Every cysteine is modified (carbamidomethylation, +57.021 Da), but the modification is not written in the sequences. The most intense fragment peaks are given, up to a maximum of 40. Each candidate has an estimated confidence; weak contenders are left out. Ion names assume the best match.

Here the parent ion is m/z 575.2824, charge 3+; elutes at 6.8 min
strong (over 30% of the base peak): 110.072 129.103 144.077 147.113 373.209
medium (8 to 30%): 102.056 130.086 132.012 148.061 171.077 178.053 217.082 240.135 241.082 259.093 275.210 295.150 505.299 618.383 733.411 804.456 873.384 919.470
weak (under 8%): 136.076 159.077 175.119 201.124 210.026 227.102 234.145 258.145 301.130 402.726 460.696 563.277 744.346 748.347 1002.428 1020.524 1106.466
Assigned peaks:
y1+	147.113
y2+	275.210
y4+	505.299
y5+	618.383
y6+	733.411
y7+	804.456
y7++	402.726
y8+	919.470
y9+	1020.524
b2+	217.082
b9++	460.696
b11+	1106.466
y1-H2O+	129.103
y1-NH3+	130.086
imm E	102.056
Top candidate: TDKNSASTDADITEKK, probability 99%
Mods: none
Error: -1.1 ppm
From protein: 60S ribosomal protein L3 (PF3D7_1027800, Q8IJC6)
Position in protein: 286-301
Order not shown by the fragments: T1-D2, K3-S7, T13-E14

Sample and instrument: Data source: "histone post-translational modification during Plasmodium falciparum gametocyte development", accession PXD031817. Material from Plasmodium falciparum 3D7 was analysed. Sample details: strain: 3D7; material: gametocytes; extract: acid-extracted histones, in-gel digest. Protein digestion was performed with trypsin. The peptides were measured on Q Exactive Plus.